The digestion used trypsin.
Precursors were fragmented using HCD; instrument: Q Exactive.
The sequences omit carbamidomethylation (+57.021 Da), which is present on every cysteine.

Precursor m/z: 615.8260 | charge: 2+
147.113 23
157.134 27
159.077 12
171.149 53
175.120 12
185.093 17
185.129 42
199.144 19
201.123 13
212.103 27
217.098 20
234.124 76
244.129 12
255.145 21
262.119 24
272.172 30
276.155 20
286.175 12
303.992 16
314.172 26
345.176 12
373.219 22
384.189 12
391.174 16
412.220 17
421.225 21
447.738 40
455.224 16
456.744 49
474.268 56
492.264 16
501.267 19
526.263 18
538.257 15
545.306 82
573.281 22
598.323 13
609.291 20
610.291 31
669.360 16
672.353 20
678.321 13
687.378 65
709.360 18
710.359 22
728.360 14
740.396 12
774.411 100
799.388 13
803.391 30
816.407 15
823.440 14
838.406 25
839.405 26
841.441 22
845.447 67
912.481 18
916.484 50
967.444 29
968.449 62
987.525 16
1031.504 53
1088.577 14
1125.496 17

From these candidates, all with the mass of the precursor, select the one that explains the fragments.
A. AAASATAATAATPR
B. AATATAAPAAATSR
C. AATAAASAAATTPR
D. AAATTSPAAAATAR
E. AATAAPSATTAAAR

C (AATAAASAAATTPR).

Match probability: 99%
Fragment matches:
ion	m/z
y8	774.411
y5	545.306
y9	845.447
y7	687.378
y4	474.268
y10	916.484
y2	272.172
y3	373.219
y2-NH3	255.145
b7-H2O	526.263
y11	987.525
y7-H2O	669.360
y12	1088.577
b3	244.129
AATT internal	345.176
y1	175.120